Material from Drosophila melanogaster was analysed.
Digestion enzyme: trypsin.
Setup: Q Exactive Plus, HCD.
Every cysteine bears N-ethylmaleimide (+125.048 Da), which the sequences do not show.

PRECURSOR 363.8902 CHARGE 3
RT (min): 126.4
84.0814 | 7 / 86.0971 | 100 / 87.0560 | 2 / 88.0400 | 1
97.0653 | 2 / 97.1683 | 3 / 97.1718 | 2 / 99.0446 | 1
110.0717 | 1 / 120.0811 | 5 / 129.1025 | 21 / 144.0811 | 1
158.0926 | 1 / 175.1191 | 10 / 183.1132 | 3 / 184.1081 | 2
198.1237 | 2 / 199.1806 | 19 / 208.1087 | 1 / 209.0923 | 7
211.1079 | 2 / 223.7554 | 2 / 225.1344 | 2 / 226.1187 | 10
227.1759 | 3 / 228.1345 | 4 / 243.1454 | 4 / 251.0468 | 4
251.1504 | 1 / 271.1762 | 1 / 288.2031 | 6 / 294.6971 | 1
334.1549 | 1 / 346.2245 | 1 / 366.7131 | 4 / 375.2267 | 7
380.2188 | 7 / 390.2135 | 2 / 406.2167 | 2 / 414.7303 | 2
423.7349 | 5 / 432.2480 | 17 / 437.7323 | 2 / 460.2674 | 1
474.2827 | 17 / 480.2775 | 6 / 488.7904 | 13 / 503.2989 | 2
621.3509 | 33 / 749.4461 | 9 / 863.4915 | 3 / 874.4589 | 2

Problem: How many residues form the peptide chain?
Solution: A total of 8 residues.

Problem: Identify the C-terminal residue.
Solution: Arginine [R].

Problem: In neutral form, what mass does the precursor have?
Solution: That works out to 1088.649 Da: (m/z − 1.00728) × 3.

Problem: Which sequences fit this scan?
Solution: LLNKFWIR
Match probability: 99%
Next best: none in contention

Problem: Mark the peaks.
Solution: {"Imm-K-NH3": 84.0814, "Imm-L/I": 86.0971, "Imm-N": 87.0560, "Imm-F": 120.0811, "y1-NH3": 158.0926, "y1": 175.1191, "a2": 199.1806, "b2": 227.1759, "LN internal": 228.1345, "NK internal": 243.1454, "y2-NH3": 271.1762, "y2": 288.2031, "FW internal": 334.1549, "y5-NH3^2+": 366.7131, "y5^2+": 375.2267, "NKF internal": 390.2135, "y6-NH3^2+": 423.7349, "y6^2+": 432.2480, "y3": 474.2827, "y7-NH3^2+": 480.2775, "y7^2+": 488.7904, "LNKF internal": 503.2989, "y4": 621.3509, "y5": 749.4461, "y6": 863.4915}

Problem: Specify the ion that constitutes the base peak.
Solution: You are looking at Imm-L/I at m/z 86.0971, which corresponds to the immonium ion of leucine or isoleucine.

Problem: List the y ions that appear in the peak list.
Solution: y1, y2, y3, y4, y5, y6 and y7.